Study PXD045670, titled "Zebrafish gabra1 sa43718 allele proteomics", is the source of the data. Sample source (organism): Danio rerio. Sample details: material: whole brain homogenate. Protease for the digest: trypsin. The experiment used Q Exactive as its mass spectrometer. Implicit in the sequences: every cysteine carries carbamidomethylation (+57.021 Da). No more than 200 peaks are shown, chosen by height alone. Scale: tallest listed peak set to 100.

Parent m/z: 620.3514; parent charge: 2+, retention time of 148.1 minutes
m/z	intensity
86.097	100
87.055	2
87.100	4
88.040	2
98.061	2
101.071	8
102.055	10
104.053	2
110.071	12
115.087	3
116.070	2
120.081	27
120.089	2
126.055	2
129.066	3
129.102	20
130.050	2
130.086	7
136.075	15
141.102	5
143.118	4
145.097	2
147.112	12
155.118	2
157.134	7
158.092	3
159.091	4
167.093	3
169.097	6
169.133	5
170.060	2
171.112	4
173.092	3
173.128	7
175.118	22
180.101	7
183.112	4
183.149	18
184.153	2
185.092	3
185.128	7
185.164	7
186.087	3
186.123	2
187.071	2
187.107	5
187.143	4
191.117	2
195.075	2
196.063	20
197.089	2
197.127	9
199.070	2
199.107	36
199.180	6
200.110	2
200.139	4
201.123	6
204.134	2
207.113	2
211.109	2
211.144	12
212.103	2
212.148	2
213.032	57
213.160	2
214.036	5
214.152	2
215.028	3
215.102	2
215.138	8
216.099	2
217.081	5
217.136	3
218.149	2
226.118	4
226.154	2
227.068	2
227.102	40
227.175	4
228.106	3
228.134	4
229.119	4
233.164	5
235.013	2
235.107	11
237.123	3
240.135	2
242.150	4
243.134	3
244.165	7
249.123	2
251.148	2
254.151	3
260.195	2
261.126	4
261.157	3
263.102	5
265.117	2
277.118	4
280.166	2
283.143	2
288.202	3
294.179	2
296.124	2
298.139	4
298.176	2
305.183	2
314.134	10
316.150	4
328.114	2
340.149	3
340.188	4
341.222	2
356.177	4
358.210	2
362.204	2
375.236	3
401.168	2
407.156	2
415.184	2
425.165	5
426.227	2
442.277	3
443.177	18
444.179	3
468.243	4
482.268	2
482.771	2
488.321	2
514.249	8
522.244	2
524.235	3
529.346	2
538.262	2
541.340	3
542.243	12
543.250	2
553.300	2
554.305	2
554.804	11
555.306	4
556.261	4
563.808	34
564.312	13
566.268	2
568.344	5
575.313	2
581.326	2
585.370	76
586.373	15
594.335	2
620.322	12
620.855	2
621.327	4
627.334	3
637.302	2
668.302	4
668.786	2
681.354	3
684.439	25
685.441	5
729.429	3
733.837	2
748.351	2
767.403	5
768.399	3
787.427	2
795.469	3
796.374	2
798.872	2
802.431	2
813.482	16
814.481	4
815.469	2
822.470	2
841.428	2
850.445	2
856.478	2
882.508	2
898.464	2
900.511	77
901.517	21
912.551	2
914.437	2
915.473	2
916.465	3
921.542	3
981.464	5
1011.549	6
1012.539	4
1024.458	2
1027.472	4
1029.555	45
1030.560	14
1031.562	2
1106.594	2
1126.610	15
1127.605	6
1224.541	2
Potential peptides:
1) IPESEVPLSLR [confident]
Formula: C55H94N14O18
Calculated mass: 1238.6871 Da
Mass error: +1.0 ppm
Bonds covered: 10 of 10
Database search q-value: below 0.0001
From protein: Intersectin-1 (itsn1, A0A8M2BIP7)
Taxon: Danio rerio
Neutral mass: 1238.688 Da
Fragment matches: L/I immonium at 86.10 | y8 at 900.51 | y5 at 585.37 | y9 at 1029.56 | int PE at 227.10 | int PE-CO at 199.11 | y10++ at 563.81 | y6 at 684.44 | y1 at 175.12 | y8 13C at 901.52 | int PESE at 443.18 | a2 at 183.15 | y7 at 813.48 | y5 13C at 586.37 | y10 at 1126.61 | y9 13C at 1030.56 | y10++ 13C at 564.31 | b2 at 211.14 | int PESEV at 542.24 | y10-H2O++ at 554.80 | E immonium at 102.06 | int PES at 314.13 | int VP at 197.13 | int LS-CO at 173.13 | y9-H2O at 1011.55 | int LS at 201.12 | y10 13C at 1127.61 | y6 13C at 685.44 | y5-NH3 at 568.34 | int VP-CO at 169.13 | int ES at 217.08 | y7 13C at 814.48 | b3 at 340.19 | int SEV at 316.15 | b5 at 556.26 | y10-H2O++ 13C at 555.31 | int SEV-H2O at 298.14 | L/I immonium 13C at 87.10 | int EV at 229.12 | int LS-H2O at 183.11 | int PESE 13C at 444.18 | y1-NH3 at 158.09 | int PE 13C at 228.11 | y3 at 375.24 | y7-H2O at 795.47 | y2 at 288.20 | y4 at 488.32 | int PESEV 13C at 543.25 | y8-H2O at 882.51 | int ES-H2O at 199.07 | int PLS-H2O at 280.17 | a2 13C at 184.15 | int PLS at 298.18 | int PES-H2O at 296.12 | int PE-CO 13C at 200.11 | y3-NH3 at 358.21 | b2 13C at 212.15 | y9 13C2 at 1031.56 | int EV-H2O at 211.11